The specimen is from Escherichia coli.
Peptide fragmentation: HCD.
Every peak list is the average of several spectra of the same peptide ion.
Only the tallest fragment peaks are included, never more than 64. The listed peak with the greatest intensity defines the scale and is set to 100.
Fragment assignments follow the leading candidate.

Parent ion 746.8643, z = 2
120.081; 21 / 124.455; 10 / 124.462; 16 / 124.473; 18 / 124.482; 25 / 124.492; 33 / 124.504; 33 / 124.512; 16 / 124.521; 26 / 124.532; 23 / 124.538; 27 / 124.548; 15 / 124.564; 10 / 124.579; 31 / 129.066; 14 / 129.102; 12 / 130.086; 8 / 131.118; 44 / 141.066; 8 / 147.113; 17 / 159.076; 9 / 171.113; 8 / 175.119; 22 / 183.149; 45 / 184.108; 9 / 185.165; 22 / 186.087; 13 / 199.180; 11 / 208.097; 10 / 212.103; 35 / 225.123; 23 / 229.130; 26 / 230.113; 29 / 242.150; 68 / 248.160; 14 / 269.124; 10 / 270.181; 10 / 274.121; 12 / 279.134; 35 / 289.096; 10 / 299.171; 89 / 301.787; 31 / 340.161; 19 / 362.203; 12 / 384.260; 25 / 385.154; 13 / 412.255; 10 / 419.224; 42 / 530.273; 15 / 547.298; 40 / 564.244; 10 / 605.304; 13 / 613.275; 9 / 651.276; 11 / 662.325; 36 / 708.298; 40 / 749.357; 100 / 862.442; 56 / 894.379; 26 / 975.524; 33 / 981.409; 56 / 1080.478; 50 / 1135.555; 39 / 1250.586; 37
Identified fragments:
147.11	y1
248.16	y2
362.20	y3
419.22	y4
605.30	y5
662.33	y6
749.36	y7
862.44	y8
975.52	y9
1135.56	y10
129.07	b2
230.11	b3
129.10	y1-H2O
130.09	y1-NH3
212.10	b3-H2O
340.16	b4-H2O
613.28	b6-H2O
Leading candidate: AGTQC[Carbamidomethyl]LISGWGNTK
Conf.: very high, 99%
Other contenders: none close
Calculated monoisotopic mass: 1491.7140 Da | Intensity explained: 30% | Bond coverage: 12 of 13 | Order taken from the database: A1-G2